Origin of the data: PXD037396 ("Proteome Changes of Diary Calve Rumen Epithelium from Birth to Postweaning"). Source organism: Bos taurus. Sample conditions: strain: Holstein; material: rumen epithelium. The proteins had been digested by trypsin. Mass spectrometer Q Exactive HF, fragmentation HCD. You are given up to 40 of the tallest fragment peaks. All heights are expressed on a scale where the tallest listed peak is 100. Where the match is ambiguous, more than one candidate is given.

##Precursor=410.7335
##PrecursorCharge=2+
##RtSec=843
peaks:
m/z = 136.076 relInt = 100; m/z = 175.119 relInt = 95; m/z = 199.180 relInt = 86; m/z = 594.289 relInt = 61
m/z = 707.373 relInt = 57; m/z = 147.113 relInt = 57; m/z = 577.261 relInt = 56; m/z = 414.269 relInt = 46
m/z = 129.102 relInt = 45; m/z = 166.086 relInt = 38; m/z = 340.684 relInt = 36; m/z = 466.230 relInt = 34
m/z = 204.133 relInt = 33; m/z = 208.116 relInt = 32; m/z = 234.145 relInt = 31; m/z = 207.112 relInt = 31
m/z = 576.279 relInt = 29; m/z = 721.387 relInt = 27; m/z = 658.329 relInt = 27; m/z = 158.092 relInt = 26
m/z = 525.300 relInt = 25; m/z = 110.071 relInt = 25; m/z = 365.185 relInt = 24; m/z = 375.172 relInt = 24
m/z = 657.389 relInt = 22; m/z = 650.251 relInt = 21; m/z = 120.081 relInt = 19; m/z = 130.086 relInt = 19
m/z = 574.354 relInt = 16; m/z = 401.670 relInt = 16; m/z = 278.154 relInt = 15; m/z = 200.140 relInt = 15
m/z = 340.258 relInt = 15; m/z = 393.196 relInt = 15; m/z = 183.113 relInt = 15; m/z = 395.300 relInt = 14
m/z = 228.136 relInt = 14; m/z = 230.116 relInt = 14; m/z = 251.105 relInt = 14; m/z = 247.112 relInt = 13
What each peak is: a2 = 199.180 | y5 = 594.289 | y6 = 707.373 | y1 = 147.113 | y5-NH3 = 577.261 | y1-H2O = 129.102 | y4 = 466.230 | y5-H2O = 576.279 | b5-H2O = 525.300 | y3 = 365.185 | y1-NH3 = 130.086 | y2 = 278.154
Possible identities:
1) LLQTSMK 0.99
Modifications: none; Elemental formula: C35H65N9O11S; Theoretical neutral mass: 819.4524 Da; Precursor mass error: +0.0 ppm; Intensity explained: 39%; Bond coverage: 6 of 6; Measured neutral mass: 819.452 Da; Residues whose order the peaks leave open: none